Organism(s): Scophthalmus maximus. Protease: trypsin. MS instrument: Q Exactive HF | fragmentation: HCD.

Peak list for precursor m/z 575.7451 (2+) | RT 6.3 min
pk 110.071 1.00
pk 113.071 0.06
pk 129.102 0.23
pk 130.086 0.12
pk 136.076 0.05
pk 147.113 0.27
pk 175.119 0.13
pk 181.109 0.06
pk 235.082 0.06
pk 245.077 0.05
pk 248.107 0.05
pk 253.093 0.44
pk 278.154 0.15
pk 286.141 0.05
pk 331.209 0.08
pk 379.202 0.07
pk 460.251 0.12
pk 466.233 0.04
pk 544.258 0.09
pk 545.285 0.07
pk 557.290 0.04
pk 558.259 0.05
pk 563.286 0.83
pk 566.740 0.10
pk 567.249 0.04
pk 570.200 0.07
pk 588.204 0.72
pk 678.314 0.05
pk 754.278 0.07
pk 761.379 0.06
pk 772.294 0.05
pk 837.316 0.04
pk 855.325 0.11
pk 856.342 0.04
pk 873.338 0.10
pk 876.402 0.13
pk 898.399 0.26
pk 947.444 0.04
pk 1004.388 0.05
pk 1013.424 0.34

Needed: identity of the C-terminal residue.
Lysine (K).

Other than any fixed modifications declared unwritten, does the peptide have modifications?
Affirmative: deamidation on N2.

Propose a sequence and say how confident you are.
HN[Deamidated]GYDPSTMK
P(correct): 99%

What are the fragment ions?
147.113 y_1
278.154 y_2
379.202 y_3
466.233 y_4
563.286 y_5
678.314 y_6
898.399 y_8
1013.424 y_9
253.093 b_2
588.204 b_5
772.294 b_7
873.338 b_8
1004.388 b_9
129.102 y_1-H2O
130.086 y_1-NH3
235.082 b_2-H2O
570.200 b_5-H2O
754.278 b_7-H2O
855.325 b_8-H2O
566.740 p-H2O++
286.141 int PST
110.071 immonium H
136.076 immonium Y

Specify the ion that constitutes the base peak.
m/z 110.071 is assigned as immonium H, that is, the immonium ion of histidine.

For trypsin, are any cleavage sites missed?
Missed cleavages: none.